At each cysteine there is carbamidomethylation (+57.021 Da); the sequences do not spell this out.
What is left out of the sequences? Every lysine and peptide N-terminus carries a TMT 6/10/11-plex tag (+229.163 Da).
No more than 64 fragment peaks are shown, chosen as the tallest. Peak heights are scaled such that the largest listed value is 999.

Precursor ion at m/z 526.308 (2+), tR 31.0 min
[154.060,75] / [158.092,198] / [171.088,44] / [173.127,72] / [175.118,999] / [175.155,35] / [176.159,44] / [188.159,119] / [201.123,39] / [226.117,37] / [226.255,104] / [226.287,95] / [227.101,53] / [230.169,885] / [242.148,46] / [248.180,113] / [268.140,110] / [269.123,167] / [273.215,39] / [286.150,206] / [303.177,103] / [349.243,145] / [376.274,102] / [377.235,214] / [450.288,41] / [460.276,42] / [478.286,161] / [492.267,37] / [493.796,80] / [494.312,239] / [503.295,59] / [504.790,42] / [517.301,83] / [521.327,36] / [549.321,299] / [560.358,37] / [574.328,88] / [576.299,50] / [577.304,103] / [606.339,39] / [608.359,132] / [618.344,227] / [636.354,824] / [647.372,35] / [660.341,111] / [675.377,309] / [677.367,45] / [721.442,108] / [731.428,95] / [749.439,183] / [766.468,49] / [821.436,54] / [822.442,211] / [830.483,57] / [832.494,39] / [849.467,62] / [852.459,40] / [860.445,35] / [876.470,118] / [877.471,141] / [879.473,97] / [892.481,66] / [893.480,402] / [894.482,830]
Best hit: FTASIQR
How sure: 99%
Calculated monoisotopic mass: 1050.6025 Da; Share of listed intensity explained: 57%; Backbone bonds with an ion: 6 of 6; Organism: Homo sapiens; Measured neutral mass: 1050.601 Da
Interpreted peaks: 158.09 is y1-17, 173.13 is SI-28 internal, 175.12 is y1, 201.12 is SI internal, 230.17 is intact tag, 242.15 is IQ internal, 286.15 is y2-17, 303.18 is y2, 349.24 is a1, 377.24 is b1, 450.29 is a2, 460.28 is b2-18, 478.29 is b2, 503.30 is y4, 517.30 is parent-18^2+, 521.33 is a3, 549.32 is b3, 574.33 is y5, 608.36 is a4, 618.34 is b4-18, 636.35 is b4, 675.38 is y6, 721.44 is a5, 731.43 is b5-18, 749.44 is b5

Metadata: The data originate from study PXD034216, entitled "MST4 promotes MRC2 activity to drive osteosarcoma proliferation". The sample was taken from Homo sapiens. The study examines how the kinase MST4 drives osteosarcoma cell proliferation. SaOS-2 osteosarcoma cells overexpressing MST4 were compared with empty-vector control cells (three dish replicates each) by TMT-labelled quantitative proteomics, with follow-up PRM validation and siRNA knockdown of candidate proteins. Cell pellets lysed in SDT buffer, FASP trypsin digestion, TMT 6-plex labelling, high-pH reverse-phase fractionation, nanoLC C18 separation, Orbitrap data-dependent top10 HCD acquisition in positive mode. Sample conditions: strain: SaOS-2; material: osteosarcoma cells; tmt mix: MST4 overexpression and empty vector control, three replicates each. Protein digestion was performed with trypsin. Setup: Orbitrap Fusion, HCD.